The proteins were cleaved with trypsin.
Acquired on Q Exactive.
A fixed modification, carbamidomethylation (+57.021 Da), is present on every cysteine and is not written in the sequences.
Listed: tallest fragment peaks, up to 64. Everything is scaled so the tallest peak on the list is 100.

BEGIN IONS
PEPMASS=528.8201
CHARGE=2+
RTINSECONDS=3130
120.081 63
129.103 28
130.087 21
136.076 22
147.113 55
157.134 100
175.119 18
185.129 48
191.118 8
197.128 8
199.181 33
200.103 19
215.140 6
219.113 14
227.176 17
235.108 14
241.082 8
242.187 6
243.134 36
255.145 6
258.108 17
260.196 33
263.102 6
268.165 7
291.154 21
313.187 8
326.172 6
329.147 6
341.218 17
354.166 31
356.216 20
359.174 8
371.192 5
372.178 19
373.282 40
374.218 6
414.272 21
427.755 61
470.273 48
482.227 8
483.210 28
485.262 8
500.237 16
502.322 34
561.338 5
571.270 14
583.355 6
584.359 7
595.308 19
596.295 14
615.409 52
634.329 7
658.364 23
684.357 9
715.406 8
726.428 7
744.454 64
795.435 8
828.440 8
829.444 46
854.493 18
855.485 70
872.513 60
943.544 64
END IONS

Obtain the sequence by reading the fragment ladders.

Since the precursor at m/z 528.8201 has charge 2+, its neutral mass is 1055.626 Da.

y ladder (C-terminus first), start = water + proton (19.018):
y1 147.113: +128.095 = K
y2 260.196: +113.083 = L/I
y3 373.282: +113.086 = L/I
y4 502.322: +129.040 = E
y5 615.409: +113.087 = L/I
y6 744.454: +129.045 = E
y7 872.513: +128.059 = Q
y8 943.544: +71.031 = A
Last y ion to MH+: 113.09 = L/I

For the b series, read from the N-terminus and start from a proton (1.007):
b2 185.129: +184.122 = possibly A + L/I
b3 313.187: +128.058 = Q
b ion 684.357: +371.170 = an unassigned stretch
From: last b ion; to: whole peptide (MH+ - H2O); difference: 354.27 = an unassigned stretch

Peptide matched to the spectrum: LAQELELLK, computed mass 1055.623 Da. Telling L from I takes more than these masses.

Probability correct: 99%
Peaks accounted for: y1 at 147.113, y2 at 260.196, y3 at 373.282, y4 at 502.322, y5 at 615.409, y6 at 744.454, y7 at 872.513, y8 at 943.544, b2 at 185.129, b3 at 313.187, b6 at 684.357, y1-H2O at 129.103, y1-NH3 at 130.087, y2-H2O at 242.187, y7-H2O at 854.493, y7-NH3 at 855.485, y7-H2O^2 at 427.755, a2 at 157.134, internal LL-CO at 199.181, internal AQ at 200.103, internal EL-CO at 215.140, internal LL at 227.176, internal EL at 243.134, internal QE at 258.108, internal AQE at 329.147, internal ELE-H2O at 354.166, internal LEL at 356.216, internal QEL at 371.192, internal ELE at 372.178, internal ELEL at 485.262, internal QELE at 500.237